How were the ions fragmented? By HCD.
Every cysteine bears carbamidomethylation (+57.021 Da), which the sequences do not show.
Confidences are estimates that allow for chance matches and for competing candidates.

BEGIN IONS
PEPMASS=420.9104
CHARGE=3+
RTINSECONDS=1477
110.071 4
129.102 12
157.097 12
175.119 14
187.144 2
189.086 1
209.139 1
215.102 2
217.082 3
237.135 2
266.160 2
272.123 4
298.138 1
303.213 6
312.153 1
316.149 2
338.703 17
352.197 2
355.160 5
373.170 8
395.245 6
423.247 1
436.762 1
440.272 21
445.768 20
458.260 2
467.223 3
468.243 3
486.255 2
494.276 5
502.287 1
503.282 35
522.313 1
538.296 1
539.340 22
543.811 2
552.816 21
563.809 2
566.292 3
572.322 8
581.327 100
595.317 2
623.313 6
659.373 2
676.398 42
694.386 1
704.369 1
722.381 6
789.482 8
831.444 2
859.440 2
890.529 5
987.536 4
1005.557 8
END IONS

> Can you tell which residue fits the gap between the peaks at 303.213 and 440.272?
With a residue mass of 137.059, histidine (H) matches the gap of 137.059.

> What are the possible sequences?
VGVDTIHVHKR [very high]

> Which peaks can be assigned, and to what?
581.327,y10^2
676.398,y5
503.282,y8^2
539.340,y4
552.816,y9^2
440.272,y3
445.768,y7^2
338.703,y5^2
175.119,y1
157.097,b2
129.102,a2
1005.557,y8
373.170,int GVDT
789.482,y6
572.322,y10-18^2
395.245,y6^2
722.381,b7
303.213,y2
890.529,y7
494.276,y8-18^2
110.071,imm H
272.123,int GVD
217.082,int DT
467.223,int DTIH
266.160,int HK
237.135,int HV
316.149,int VDT
659.373,y5-17
215.102,int VD
352.197,int TIH
502.287,int HVHK
423.247,y3-17
189.086,int DT-28
209.139,int HV-28
694.386,a7
298.138,int VDT-18
436.762,y7-18^2
522.313,y4-17
704.369,b7-18

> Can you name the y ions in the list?
y1, y2, y3, y4, y5, y6, y7, y8, y9 and y10.

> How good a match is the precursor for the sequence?
The deviation from the calculated m/z of 420.9106 is -0.4 ppm.

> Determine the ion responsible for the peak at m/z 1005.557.
m/z 1005.557: y8, the last 8 residues (DTIHVHKR), charge 1+.

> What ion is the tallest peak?
The ion at m/z 581.327 is y10^2, corresponding to the last 10 residues (GVDTIHVHKR), charge 2+.